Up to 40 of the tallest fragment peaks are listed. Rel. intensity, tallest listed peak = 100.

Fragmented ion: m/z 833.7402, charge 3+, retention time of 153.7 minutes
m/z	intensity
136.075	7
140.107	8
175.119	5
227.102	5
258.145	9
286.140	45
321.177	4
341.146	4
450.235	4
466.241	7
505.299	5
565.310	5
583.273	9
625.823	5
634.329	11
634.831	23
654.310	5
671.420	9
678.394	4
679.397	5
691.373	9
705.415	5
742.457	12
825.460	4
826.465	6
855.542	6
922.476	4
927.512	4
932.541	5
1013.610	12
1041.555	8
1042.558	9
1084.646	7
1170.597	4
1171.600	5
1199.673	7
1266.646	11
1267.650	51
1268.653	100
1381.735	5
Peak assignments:
imm(Y): 136.075
y4: 505.299
y6: 705.415
y8: 932.541
Candidates, best first:
#1 QAWFIENEEQEYVQTVKSSK[Propionyl] | 25%
#2 QAWFIENEEQEYVQTVK[Propionyl]SSK | 10%
#3 none of these | 65%
Neutral mass: 2498.199 Da

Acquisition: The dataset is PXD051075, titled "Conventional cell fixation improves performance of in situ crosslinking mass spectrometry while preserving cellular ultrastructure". The study covers Escherichia coli and Homo sapiens. The sample: strain: A549; material: cells; treatment: no fixation; dose: 1 mM labeling reagent; time: 30 min labeling; medium: Ham's F-12K with 10% FBS. Protease used: trypsin. The measurements used Orbitrap Eclipse as the mass spectrometer and HCD for fragmentation.